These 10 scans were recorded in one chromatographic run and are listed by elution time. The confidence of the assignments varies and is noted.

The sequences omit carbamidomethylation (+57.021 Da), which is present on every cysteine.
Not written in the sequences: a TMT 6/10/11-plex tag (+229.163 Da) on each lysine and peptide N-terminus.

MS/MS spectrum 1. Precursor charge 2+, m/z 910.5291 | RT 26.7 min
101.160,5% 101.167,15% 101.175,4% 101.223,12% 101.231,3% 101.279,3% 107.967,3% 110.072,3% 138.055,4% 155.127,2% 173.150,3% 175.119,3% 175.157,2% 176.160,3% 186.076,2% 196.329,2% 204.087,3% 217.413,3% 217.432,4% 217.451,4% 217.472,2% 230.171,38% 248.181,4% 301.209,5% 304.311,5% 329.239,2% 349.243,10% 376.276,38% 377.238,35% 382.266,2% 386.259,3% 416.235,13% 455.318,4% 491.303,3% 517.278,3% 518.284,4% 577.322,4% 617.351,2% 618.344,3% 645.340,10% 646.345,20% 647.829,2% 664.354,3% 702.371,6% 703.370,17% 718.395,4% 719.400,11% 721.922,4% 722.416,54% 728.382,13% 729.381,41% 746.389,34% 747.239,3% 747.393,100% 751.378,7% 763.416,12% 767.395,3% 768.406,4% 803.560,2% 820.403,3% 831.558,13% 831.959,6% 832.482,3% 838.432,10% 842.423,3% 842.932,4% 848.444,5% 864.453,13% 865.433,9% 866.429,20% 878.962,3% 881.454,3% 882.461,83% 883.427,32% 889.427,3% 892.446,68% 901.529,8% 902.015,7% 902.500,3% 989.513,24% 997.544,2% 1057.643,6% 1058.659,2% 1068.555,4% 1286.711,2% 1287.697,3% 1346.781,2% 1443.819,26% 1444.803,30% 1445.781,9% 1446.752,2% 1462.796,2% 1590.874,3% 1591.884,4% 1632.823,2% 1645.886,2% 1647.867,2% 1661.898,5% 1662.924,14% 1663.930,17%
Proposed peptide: FPKPEGSQDK
ID confidence: 99%
Next best: none
Elemental formula: C74[13C]12H137N16[15N]3O23
Precursor neutral mass: 1819.044 Da
Cleavage: one end was not made by the enzyme
Fragment ions: 376.28 [y1] | 491.30 [y2] | 763.42 [y5] | 892.45 [y6] | 989.51 [y7] | 1346.78 [y8] | 1443.82 [y9] | 722.42 [y9²⁺] | 377.24 [b1] | 831.56 [b3] | 1057.64 [b5] | 1444.80 [b9] | 746.39 [y5-NH3] | 349.24 [a1] | 803.56 [a3] | 901.53 [parent-H2O²⁺] | 902.02 [parent-NH3²⁺] | 230.17 [cleaved tag]

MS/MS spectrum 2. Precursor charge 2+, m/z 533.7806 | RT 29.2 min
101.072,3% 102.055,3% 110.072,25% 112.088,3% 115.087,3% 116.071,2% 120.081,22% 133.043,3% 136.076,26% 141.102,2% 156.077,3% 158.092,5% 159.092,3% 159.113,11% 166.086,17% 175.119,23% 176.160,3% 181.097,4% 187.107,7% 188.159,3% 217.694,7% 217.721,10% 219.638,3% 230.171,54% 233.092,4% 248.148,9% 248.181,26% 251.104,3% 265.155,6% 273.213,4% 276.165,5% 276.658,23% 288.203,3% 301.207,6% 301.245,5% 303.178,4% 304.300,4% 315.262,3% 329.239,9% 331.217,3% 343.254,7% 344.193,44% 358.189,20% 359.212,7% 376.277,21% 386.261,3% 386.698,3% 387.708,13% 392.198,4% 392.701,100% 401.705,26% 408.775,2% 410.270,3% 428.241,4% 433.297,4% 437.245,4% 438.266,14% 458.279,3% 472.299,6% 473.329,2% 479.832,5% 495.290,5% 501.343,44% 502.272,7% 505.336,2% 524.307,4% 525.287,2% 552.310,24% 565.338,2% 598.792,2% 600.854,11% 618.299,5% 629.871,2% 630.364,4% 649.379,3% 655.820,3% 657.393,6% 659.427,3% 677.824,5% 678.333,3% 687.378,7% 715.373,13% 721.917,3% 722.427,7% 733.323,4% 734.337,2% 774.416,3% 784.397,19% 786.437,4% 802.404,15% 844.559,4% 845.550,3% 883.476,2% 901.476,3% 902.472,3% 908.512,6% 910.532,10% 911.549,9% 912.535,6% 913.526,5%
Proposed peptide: AHGGYSVF
ID confidence: 99%
Next best: none
Elemental formula: C47[13C]4H72N11[15N]O13
Precursor neutral mass: 1065.547 Da
Cleavage: one end was not made by the enzyme
Fragment ions: 166.09 [y1] | 265.16 [y2] | 301.21 [b1] | 438.27 [b2] | 495.29 [b3] | 552.31 [b4] | 276.66 [b4²⁺] | 715.37 [b5] | 358.19 [b5²⁺] | 802.40 [b6] | 401.71 [b6²⁺] | 901.48 [b7] | 784.40 [b6-H2O] | 392.70 [b6-H2O²⁺] | 273.21 [a1] | 410.27 [a2] | 687.38 [a5] | 159.11 [SV-CO internal] | 187.11 [SV internal] | 233.09 [YS-H2O internal] | 251.10 [YS internal] | 110.07 [imm H] | 120.08 [imm F] | 136.08 [imm Y] | 230.17 [cleaved tag] | 902.47 [b7 isotope]

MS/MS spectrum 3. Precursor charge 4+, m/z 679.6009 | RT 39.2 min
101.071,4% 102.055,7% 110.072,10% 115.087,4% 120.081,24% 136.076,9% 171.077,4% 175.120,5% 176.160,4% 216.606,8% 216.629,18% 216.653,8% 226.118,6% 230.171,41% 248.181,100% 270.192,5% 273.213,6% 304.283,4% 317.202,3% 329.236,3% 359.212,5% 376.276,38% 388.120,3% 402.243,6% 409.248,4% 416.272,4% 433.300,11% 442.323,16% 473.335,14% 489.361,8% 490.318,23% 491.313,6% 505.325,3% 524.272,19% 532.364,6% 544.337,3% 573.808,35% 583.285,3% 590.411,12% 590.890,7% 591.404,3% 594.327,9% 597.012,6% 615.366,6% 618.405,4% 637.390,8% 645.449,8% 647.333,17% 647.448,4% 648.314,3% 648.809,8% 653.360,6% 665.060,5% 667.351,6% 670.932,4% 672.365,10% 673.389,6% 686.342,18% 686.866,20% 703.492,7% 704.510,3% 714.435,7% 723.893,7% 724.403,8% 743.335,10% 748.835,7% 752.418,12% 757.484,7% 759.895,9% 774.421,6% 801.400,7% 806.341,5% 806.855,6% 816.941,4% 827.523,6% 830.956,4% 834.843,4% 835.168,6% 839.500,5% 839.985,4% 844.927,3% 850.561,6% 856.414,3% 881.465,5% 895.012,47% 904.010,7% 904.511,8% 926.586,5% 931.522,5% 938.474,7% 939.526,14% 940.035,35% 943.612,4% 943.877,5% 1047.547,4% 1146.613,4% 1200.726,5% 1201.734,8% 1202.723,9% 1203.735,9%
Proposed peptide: DKDDDVPQFTSAGEN(+0.98)FNK
ID confidence: 98%
Next best: none
Elemental formula: C110[13C]12H186N25[15N]3O41
Precursor neutral mass: 2714.374 Da
Fragment ions: 376.28 [y1] | 490.32 [y2] | 637.39 [y3] | 752.42 [y4] | 881.47 [y5] | 938.47 [y6] | 409.25 [b3²⁺] | 1047.55 [b5] | 524.27 [b5²⁺] | 1146.61 [b6] | 573.81 [b6²⁺] | 759.90 [b9²⁺] | 801.40 [b10-H2O²⁺] | 844.93 [b11-H2O²⁺] | 317.20 [a1] | 101.07 [imm Q] | 102.06 [imm E] | 120.08 [imm F] | 230.17 [cleaved tag]

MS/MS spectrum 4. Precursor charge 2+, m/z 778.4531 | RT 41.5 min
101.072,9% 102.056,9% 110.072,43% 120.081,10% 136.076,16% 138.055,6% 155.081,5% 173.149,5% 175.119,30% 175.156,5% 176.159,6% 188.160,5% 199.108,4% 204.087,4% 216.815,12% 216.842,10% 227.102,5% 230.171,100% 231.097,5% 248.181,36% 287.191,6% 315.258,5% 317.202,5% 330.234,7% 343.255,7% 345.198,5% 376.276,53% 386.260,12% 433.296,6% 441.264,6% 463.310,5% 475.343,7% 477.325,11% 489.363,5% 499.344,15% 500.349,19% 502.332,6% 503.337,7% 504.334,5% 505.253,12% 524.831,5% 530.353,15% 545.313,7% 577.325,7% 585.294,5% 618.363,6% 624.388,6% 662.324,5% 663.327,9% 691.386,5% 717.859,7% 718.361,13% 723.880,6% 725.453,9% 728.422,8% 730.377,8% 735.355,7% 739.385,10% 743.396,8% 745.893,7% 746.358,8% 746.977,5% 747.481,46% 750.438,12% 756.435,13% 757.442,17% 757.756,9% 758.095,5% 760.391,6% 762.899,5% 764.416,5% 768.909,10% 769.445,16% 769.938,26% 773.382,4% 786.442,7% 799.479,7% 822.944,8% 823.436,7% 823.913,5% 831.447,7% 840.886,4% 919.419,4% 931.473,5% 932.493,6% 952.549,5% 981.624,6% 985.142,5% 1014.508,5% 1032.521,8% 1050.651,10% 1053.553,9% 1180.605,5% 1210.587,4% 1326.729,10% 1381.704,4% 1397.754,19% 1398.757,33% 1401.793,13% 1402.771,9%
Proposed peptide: PNYNLTFTK
ID confidence: 75%
Next best: something unlisted (prob. 25%)
Precursor neutral mass: 1554.892 Da
Fragment ions: 376.28 [y1] | 477.33 [y2] | 624.39 [y3] | 725.45 [y4] | 952.55 [y6] | 441.26 [b2] | 718.36 [b4] | 831.45 [b5] | 932.49 [b6] | 1180.61 [b8] | 769.45 [parent-H2O²⁺] | 769.94 [parent-NH3²⁺] | 120.08 [imm F] | 136.08 [imm Y]

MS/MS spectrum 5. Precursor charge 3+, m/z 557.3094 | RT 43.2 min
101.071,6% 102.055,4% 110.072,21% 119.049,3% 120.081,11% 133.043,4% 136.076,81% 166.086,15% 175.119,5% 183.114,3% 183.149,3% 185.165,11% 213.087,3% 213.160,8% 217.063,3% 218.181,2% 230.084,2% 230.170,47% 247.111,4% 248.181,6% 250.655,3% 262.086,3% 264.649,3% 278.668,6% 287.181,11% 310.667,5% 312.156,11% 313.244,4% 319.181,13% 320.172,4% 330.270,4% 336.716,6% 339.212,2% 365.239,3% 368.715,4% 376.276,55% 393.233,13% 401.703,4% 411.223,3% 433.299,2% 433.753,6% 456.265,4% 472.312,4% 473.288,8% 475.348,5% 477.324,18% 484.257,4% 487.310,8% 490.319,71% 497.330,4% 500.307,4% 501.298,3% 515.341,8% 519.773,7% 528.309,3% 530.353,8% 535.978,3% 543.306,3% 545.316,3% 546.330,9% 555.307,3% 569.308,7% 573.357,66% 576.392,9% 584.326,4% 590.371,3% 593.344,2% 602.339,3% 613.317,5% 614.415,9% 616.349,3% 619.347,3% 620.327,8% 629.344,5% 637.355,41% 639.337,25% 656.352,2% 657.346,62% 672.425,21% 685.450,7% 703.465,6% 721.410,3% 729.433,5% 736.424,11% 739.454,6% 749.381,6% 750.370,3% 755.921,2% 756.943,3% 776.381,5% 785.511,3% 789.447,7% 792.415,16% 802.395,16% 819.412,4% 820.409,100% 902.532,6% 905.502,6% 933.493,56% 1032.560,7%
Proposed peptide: YYTYLVM(+15.99)NK with an M+1 precursor
ID confidence: 99%
Next best: none
Elemental formula: C73[13C]8H123N13[15N]2O20S
Precursor neutral mass: 1668.906 Da (M+1 peak)
Fragment ions: 376.28 [y1] | 490.32 [y2] | 637.36 [y3] | 319.18 [y3²⁺] | 736.42 [y4] | 368.72 [y4²⁺] | 393.23 [b1] | 657.35 [b3] | 820.41 [b4] | 933.49 [b5] | 1032.56 [b6] | 472.31 [y2-H2O] | 473.29 [y2-NH3] | 573.36 [y3-CH4SO] | 619.35 [y3-H2O] | 620.33 [y3-NH3] | 287.18 [y3-CH4SO²⁺] | 310.67 [y3-NH3²⁺] | 672.43 [y4-CH4SO] | 336.72 [y4-CH4SO²⁺] | 785.51 [y5-CH4SO] | 639.34 [b3-H2O] | 802.40 [b4-H2O] | 365.24 [a1] | 629.34 [a3] | 792.42 [a4] | 905.50 [a5] | 185.17 [LV-CO internal] | 213.16 [LV internal] | 247.11 [VM(+15.99) internal] | 262.09 [M(+15.99)N internal] | 136.08 [imm Y] | 230.17 [cleaved tag]

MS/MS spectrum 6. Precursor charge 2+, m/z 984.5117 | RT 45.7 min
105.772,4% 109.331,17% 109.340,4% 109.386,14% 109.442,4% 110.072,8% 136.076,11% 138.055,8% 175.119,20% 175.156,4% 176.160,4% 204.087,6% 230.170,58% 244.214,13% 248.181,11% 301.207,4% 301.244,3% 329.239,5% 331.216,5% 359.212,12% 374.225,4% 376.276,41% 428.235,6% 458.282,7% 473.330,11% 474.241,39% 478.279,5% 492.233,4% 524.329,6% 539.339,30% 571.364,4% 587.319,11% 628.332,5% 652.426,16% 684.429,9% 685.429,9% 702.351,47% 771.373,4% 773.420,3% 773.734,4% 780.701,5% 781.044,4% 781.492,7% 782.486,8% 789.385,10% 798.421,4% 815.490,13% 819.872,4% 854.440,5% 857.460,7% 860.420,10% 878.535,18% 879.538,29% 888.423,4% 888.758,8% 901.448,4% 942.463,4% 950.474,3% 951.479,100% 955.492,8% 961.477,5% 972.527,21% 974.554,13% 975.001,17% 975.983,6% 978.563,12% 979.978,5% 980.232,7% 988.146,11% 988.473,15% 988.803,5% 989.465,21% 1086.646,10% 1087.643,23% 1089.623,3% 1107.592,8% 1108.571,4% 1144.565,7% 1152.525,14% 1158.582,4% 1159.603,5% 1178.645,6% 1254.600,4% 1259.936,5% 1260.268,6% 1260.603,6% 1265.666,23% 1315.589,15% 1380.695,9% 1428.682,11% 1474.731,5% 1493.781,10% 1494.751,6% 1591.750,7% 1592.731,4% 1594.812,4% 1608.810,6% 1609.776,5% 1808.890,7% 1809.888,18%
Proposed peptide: EDIDSAEYYLYK with an M+1 precursor
ID confidence: 99%
Next best: none
Elemental formula: C85[13C]8H137N15[15N]2O29
Precursor neutral mass: 1967.009 Da (M+1 peak)
Fragment ions: 376.28 [y1] | 539.34 [y2] | 652.43 [y3] | 815.49 [y4] | 978.56 [y5] | 1107.59 [y6] | 1178.65 [y7] | 1265.67 [y8] | 1380.70 [y9] | 1493.78 [y10] | 1608.81 [y11] | 359.21 [b1] | 474.24 [b2] | 587.32 [b3] | 702.35 [b4] | 789.39 [b5] | 860.42 [b6] | 989.47 [b7] | 1152.53 [b8] | 1315.59 [b9] | 1428.68 [b10] | 1591.75 [b11] | 771.37 [b5-H2O] | 331.22 [a1] | 975.00 [parent-H2O²⁺] | 136.08 [imm Y] | 230.17 [cleaved tag]

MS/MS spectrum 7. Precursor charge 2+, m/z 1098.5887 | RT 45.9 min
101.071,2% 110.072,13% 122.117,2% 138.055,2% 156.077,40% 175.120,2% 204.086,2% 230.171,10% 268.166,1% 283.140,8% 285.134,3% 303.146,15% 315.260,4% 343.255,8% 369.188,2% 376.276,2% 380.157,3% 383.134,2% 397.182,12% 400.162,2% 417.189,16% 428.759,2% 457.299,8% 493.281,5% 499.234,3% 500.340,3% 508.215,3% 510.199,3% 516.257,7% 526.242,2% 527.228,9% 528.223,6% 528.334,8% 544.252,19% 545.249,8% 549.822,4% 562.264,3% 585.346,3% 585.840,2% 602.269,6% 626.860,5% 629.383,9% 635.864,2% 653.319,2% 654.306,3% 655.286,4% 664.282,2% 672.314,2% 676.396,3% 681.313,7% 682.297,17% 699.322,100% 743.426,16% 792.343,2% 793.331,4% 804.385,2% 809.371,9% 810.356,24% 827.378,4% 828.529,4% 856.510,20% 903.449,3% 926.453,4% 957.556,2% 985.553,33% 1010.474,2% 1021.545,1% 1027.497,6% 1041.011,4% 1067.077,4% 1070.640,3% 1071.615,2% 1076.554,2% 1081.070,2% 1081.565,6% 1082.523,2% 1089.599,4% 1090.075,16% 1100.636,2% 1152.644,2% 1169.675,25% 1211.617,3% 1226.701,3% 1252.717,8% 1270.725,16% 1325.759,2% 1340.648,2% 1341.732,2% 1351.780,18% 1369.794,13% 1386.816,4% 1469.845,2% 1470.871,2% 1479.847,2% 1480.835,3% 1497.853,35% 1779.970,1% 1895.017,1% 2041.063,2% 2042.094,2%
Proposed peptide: LNATNIELATVQPGQNFH
ID confidence: 99%
Next best: none
Elemental formula: C94[13C]4H155N26[15N]O30
Precursor neutral mass: 2195.163 Da
Cleavage: one end was not made by the enzyme
Fragment ions: 156.08 [y1] | 303.15 [y2] | 417.19 [y3] | 545.25 [y4] | 602.27 [y5] | 699.32 [y6] | 827.38 [y7] | 926.45 [y8] | 1027.50 [y9] | 1211.62 [y11] | 343.26 [b1] | 457.30 [b2] | 528.33 [b3] | 629.38 [b4] | 743.43 [b5] | 856.51 [b6] | 985.55 [b7] | 1169.68 [b9] | 1270.73 [b10] | 1369.79 [b11] | 1497.85 [b12] | 1779.97 [b15] | 285.13 [y2-H2O] | 400.16 [y3-NH3] | 528.22 [y4-NH3] | 682.30 [y6-NH3] | 810.36 [y7-NH3] | 1010.47 [y9-NH3] | 1152.64 [b9-NH3] | 1252.72 [b10-H2O] | 1351.78 [b11-H2O] | 1479.85 [b12-H2O] | 1480.84 [b12-NH3] | 315.26 [a1] | 500.34 [a3] | 957.56 [a7] | 1090.08 [parent-NH3²⁺] | 283.14 [QPG internal] | 397.18 [PGQN internal] | 544.25 [PGQNF internal] | 101.07 [imm Q] | 110.07 [imm H] | 230.17 [cleaved tag]

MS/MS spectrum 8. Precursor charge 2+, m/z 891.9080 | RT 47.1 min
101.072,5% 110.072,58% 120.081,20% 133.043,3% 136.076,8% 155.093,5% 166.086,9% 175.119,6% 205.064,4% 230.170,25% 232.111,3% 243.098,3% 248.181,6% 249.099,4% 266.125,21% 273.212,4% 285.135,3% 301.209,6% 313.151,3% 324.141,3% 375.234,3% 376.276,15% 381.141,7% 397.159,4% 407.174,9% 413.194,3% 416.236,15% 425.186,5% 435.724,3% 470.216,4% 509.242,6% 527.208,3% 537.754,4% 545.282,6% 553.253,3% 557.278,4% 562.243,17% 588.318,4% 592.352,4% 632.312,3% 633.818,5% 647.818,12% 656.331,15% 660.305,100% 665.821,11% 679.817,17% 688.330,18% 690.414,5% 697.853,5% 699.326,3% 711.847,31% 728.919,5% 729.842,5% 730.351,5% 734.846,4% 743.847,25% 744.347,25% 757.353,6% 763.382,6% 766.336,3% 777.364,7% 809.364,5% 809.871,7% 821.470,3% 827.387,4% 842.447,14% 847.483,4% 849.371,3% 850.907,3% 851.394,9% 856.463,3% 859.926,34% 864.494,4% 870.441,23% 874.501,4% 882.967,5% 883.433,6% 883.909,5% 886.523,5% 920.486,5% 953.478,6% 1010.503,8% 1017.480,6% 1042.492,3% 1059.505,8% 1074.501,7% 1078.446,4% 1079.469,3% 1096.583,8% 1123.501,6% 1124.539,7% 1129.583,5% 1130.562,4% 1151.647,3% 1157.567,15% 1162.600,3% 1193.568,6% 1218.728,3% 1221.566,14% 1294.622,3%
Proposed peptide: ADEDPIM(+15.99)GFHQMF
ID confidence: 99%
Next best: none
Elemental formula: C76[13C]4H116N17[15N]O24S2
Precursor neutral mass: 1781.801 Da
Cleavage: one end was not made by the enzyme
Fragment ions: 166.09 [y1] | 425.19 [y3] | 562.24 [y4] | 766.34 [y6] | 1123.50 [y9] | 301.21 [b1] | 416.24 [b2] | 545.28 [b3] | 660.31 [b4] | 757.35 [b5] | 870.44 [b6] | 1017.48 [b7] | 1074.50 [b8] | 1221.57 [b9] | 679.82 [b10²⁺] | 743.85 [b11²⁺] | 809.36 [b12²⁺] | 407.17 [y3-H2O] | 849.37 [y7-CH4SO] | 1059.51 [y9-CH4SO] | 953.48 [b7-CH4SO] | 1010.50 [b8-CH4SO] | 1157.57 [b9-CH4SO] | 1294.62 [b10-CH4SO] | 734.85 [b11-H2O²⁺] | 273.21 [a1] | 632.31 [a4] | 842.45 [a6] | 1193.57 [a9] | 413.19 [FHQ internal] | 470.22 [GFHQ internal] | 699.33 [PIM(+15.99)GFH internal] | 101.07 [imm Q] | 110.07 [imm H] | 120.08 [imm F] | 230.17 [cleaved tag] | 744.35 [b11²⁺ isotope] | 809.87 [b12²⁺ isotope]

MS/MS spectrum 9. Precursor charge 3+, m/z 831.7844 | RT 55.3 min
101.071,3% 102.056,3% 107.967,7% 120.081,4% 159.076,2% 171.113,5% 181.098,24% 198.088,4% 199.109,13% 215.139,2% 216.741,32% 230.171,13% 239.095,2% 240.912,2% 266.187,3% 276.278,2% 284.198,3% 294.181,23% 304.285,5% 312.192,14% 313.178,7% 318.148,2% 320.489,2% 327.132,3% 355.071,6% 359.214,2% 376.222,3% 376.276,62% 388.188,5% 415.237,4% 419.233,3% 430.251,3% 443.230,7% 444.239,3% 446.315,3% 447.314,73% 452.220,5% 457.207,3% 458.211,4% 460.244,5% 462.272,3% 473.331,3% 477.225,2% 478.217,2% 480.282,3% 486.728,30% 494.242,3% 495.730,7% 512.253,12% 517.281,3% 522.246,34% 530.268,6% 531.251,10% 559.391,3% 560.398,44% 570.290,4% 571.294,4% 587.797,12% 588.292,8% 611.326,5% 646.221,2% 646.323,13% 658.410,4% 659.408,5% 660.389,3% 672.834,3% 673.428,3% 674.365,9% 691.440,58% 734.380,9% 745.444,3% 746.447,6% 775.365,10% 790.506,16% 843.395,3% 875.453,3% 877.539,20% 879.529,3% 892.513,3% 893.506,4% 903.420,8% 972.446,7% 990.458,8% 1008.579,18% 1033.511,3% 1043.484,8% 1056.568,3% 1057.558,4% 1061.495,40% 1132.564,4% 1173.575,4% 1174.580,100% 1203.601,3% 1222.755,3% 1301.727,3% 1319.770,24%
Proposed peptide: EASEEQSALPTLMSVMLAK
ID confidence: 99%
Next best: none
Elemental formula: C102[13C]8H187N23[15N]2O35S2
Precursor neutral mass: 2492.331 Da
Fragment ions: 376.28 [y1] | 447.31 [y2] | 560.40 [y3] | 691.44 [y4] | 790.51 [y5] | 877.54 [y6] | 1008.58 [y7] | 1319.77 [y10] | 660.39 [y10²⁺] | 359.21 [b1] | 430.25 [b2] | 517.28 [b3] | 646.32 [b4] | 775.37 [b5] | 903.42 [b6] | 990.46 [b7] | 1061.50 [b8] | 1174.58 [b9] | 673.43 [y4-H2O] | 972.45 [b7-H2O] | 1043.48 [b8-H2O] | 159.08 [AS internal] | 171.11 [PT-CO internal] | 181.10 [PT-H2O internal] | 199.11 [PT internal] | 215.14 [TL internal] | 294.18 [LPT-H2O internal] | 312.19 [LPT internal] | 318.15 [MSV internal] | 415.24 [VMLA internal] | 443.23 [PTLM internal] | 530.27 [PTLMS internal] | 101.07 [imm Q] | 102.06 [imm E] | 230.17 [cleaved tag]

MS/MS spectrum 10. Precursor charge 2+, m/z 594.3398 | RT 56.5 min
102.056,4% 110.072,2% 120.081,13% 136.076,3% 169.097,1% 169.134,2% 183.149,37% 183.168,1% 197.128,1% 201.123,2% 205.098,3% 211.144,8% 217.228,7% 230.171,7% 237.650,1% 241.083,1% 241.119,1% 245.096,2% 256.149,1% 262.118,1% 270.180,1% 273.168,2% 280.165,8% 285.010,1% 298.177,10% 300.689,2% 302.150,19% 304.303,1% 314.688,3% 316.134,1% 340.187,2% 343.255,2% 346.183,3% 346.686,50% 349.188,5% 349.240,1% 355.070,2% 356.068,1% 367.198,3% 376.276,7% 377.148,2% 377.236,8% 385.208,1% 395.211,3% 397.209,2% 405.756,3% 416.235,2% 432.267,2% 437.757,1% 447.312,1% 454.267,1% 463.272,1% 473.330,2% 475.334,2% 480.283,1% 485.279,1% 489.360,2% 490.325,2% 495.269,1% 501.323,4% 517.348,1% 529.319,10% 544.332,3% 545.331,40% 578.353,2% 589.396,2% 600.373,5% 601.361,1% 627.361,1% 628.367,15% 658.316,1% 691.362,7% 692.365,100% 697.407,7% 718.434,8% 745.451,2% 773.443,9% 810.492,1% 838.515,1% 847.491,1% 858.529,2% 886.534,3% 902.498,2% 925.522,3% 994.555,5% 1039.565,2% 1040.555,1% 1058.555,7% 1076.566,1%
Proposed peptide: not identified
Precursor neutral mass: 1186.665 Da

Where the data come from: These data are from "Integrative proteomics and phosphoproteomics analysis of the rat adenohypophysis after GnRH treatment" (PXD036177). This sample is of Rattus norvegicus origin. Sample details: material: adenohypophysis; multiplexed conditions: negative control and GnRH (gonadorelin) treated. The digestion used trypsin. Fragmentation: HCD; instrument: Q Exactive HF.